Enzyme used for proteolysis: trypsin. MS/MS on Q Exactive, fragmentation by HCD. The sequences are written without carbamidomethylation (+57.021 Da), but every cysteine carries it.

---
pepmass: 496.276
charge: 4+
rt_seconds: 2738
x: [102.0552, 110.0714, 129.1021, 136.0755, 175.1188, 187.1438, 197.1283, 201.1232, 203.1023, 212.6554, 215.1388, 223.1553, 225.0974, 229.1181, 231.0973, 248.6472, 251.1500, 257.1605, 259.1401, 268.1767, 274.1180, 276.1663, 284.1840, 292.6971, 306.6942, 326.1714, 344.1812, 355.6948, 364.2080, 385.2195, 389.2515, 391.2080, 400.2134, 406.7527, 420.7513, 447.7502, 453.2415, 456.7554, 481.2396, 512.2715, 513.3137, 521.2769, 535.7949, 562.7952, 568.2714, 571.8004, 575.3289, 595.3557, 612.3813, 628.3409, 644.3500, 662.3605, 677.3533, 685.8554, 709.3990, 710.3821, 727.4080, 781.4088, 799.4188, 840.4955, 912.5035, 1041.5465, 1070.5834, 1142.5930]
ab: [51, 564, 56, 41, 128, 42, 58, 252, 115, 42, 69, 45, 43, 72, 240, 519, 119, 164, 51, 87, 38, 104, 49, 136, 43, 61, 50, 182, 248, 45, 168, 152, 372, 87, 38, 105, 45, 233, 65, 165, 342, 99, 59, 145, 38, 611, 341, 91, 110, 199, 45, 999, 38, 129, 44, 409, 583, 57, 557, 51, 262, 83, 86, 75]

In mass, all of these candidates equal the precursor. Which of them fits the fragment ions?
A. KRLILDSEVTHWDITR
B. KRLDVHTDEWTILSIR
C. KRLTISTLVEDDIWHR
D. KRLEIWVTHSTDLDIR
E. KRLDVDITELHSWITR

The peptide is KRLDVDITELHSWITR (E).

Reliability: 99%
Peak assignments: {"y1": 175.1188, "y2": 276.1663, "y3": 389.2515, "y4": 575.3289, "y5": 662.3605, "y6": 799.4188, "y6(2+)": 400.2134, "y7": 912.5035, "y7(2+)": 456.7554, "y8": 1041.5465, "y8(2+)": 521.2769, "y9": 1142.5930, "y9(2+)": 571.8004, "y10(2+)": 628.3409, "y11(2+)": 685.8554, "b4": 513.3137, "b4(2+)": 257.1605, "b5": 612.3813, "b5(2+)": 306.6942, "b6": 727.4080, "b6(2+)": 364.2080, "b7": 840.4955, "b7(2+)": 420.7513, "b9": 1070.5834, "b9(2+)": 535.7949, "y2-17": 259.1401, "y5-18": 644.3500, "y6-18": 781.4088, "y6-18(2+)": 391.2080, "y7-18(2+)": 447.7502, "y8-18(2+)": 512.2715, "y9-18(2+)": 562.7952, "b2-17": 268.1767, "b4-17(2+)": 248.6472, "b5-17": 595.3557, "b6-18": 709.3990, "b6-17": 710.3821, "b6-17(2+)": 355.6948, "int IT-28": 187.1438, "int IT-18": 197.1283, "int LD-28": 201.1232, "int TE-28": 203.1023, "int IT": 215.1388, "int LH-28": 223.1553, "int HS": 225.0974, "int LD": 229.1181, "int TE": 231.0973, "int LH": 251.1500, "int SW": 274.1180, "int ITE-18": 326.1714, "int ITE": 344.1812, "int RLD": 385.2195, "int TELH": 481.2396, "Imm-E": 102.0552, "Imm-H": 110.0714}